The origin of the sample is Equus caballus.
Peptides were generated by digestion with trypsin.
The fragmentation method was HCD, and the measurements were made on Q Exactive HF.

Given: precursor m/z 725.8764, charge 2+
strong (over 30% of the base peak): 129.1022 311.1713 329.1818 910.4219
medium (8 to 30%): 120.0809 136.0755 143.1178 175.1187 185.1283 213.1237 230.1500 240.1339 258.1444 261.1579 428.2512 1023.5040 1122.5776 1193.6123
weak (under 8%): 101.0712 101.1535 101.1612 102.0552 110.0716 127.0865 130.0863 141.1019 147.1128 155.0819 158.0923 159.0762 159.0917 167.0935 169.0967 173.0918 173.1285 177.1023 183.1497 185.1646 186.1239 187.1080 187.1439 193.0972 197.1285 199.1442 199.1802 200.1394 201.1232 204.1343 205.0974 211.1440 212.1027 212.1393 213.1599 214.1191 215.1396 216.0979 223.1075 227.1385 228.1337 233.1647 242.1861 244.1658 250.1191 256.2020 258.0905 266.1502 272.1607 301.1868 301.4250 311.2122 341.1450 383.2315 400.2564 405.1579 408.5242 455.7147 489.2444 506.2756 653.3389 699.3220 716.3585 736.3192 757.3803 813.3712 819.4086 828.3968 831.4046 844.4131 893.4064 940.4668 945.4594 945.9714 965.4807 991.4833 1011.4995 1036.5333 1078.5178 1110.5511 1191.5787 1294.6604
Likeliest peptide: (+57.02)-VTAVIPC(+57.02)FPYAR
Probability: 85%
Not ruled out: nothing close
Mods: carbamidomethylation on the N-terminus and carbamidomethylation on C7
Chemical formula: C67H103N17O17S
Mass error: -3.9 ppm
Backbone bonds with an ion: 9 of 11
Observed mass: 1449.738 Da
Ion assignments:
| m/z | ion |
|---|---|
| 175.1187 | y1 |
| 506.2756 | y4 |
| 653.3389 | y5 |
| 813.3712 | y6 |
| 910.4219 | y7 |
| 455.7147 | y7(2+) |
| 1023.5040 | y8 |
| 1122.5776 | y9 |
| 1193.6123 | y10 |
| 1294.6604 | y11 |
| 258.1444 | b2 |
| 329.1818 | b3 |
| 428.2512 | b4 |
| 158.0923 | y1-17 |
| 489.2444 | y4-17 |
| 240.1339 | b2-18 |
| 311.1713 | b3-18 |
| 129.1022 | a1 |
| 230.1500 | a2 |
| 301.1868 | a3 |
| 400.2564 | a4 |
| 155.0819 | internal-TA-18 |
| 173.0918 | internal-TA |
| 183.1497 | internal-IP-28 |
| 185.1646 | internal-VI-28 |
| 211.1440 | internal-IP |
| 213.1599 | internal-VI |
| 258.0905 | internal-PC(+57.02) |
| 272.1607 | internal-TAV |
| 405.1579 | internal-PC(+57.02)F |
| 120.0809 | Imm-F |
| 136.0755 | Imm-Y |